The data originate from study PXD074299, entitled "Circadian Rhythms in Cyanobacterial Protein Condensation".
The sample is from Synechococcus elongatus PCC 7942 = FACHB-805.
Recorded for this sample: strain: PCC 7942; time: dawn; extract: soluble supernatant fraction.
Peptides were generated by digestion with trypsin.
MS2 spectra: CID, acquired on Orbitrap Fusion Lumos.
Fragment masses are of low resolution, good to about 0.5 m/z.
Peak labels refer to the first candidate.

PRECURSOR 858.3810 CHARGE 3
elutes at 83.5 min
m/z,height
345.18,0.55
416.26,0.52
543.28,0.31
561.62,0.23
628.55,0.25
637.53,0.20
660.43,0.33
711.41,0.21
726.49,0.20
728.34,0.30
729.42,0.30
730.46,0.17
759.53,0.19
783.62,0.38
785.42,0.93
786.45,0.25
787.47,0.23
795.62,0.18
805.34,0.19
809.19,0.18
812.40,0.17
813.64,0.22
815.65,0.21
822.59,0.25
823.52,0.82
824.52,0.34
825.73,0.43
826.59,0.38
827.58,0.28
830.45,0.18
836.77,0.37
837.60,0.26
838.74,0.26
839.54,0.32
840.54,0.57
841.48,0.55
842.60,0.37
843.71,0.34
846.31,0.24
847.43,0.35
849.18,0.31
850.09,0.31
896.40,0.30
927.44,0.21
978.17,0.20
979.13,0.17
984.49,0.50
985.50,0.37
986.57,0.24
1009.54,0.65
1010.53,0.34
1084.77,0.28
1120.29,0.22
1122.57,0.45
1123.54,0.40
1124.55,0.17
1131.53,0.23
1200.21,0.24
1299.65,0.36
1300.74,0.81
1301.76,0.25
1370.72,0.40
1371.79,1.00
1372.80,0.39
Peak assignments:
* 543.28 = y4+
* 728.34 = y6+
* 785.42 = y7+
* 927.44 = y9+
* 984.49 = y10+
* 1131.53 = y11+
* 726.49 = y13++
* 345.18 = b1+
* 660.43 = b4+
* 823.52 = b5+
* 1009.54 = b6+
* 1122.57 = b7+
* 795.62 = b10++
* 1084.77 = b17++
* 1120.29 = b18++
* 1200.21 = b19++
* 711.41 = y6-NH3+
* 805.34 = b5-H2O+
* 786.45 = y7+ iso1
* 824.52 = b5+ iso1
* 985.50 = y10+ iso1
* 1010.53 = b6+ iso1
* 1123.54 = b7+ iso1
Putative IDs:
#1 (tmt)-DLSDYWLC(cam)C(cam)FGAAGGQHAC(cam)R (prob. 99%)
Molecular formula: C107[13C]4H162N31[15N]O33S3
Calculated monoisotopic mass: 2572.1249 Da
Precursor mass error: -1.4 ppm
Bond coverage: 14 of 19
Order not fixed by the main ion series: L2-D4, G15-Q16